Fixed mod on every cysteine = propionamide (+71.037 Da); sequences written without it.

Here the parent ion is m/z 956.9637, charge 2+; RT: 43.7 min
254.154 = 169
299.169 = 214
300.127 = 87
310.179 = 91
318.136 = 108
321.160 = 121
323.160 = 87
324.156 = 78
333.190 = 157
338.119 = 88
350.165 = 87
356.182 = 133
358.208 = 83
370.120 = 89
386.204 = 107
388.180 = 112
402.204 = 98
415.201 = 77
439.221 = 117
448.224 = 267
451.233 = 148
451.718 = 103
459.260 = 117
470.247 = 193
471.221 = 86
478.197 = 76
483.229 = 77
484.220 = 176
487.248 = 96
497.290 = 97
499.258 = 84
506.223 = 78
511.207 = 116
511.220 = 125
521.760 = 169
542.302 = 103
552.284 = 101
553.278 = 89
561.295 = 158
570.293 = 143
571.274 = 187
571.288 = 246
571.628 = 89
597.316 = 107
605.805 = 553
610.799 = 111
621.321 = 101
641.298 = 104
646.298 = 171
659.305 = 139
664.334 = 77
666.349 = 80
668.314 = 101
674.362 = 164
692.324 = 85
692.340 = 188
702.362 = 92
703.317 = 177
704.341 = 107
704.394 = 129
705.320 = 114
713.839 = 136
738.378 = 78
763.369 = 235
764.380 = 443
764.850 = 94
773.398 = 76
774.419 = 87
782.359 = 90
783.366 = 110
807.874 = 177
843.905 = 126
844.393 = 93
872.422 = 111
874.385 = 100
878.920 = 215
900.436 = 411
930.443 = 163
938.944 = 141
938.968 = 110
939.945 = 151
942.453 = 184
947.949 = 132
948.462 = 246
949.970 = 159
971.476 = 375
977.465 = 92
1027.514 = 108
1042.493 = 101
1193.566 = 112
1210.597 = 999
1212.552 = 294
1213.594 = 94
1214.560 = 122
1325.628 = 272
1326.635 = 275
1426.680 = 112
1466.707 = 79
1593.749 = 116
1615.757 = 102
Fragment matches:
333.190  y3 +SAR
561.295  y5 +LD
692.340  y6 +M
763.369  y7 +A
900.436  y8 +H
971.476  y9 +A
1042.493  y10 +A
521.760  y10++
1210.597  y12 +PA
605.805  y12++
1325.628  y13 +D
1426.680  y14 +T
713.839  y14++
807.874  y16++ +ST
878.920  y18++ +AA
299.169  b4
386.204  b5 +S
487.248  b6 +T
703.317  b8 +TD
942.453  b11 +PAA
1193.566  y12-NH3
705.320  y14-NH3++
570.293  b7-H2O
782.359  b9-H2O
358.208  a5
459.260  a6
947.949  parent-H2O++
948.462  parent-NH3++
1326.635  y13 iso1
Proposed peptides: {"GVAASTTDPAAAHAMLDSAR": "near certain, 99%"}
Elemental formula: C78H129N25O29S; Precursor error: +1.0 ppm; Share of listed intensity explained: 42%; Cleavages seen: 13 of 19; Protein match: Talin-2 (TLN2, Q9Y4G6); Residues: 1139-1158; Organism: Homo sapiens; Precursor neutral mass: 1911.913 Da

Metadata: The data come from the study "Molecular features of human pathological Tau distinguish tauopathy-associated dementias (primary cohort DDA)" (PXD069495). Source species: Homo sapiens. Experimental condition: material: cerebral cortex; clinical group: Alzheimer disease; extract: sarkosyl-insoluble fraction. Protease used: trypsin. Tandem mass spectra were obtained on timsTOF Pro.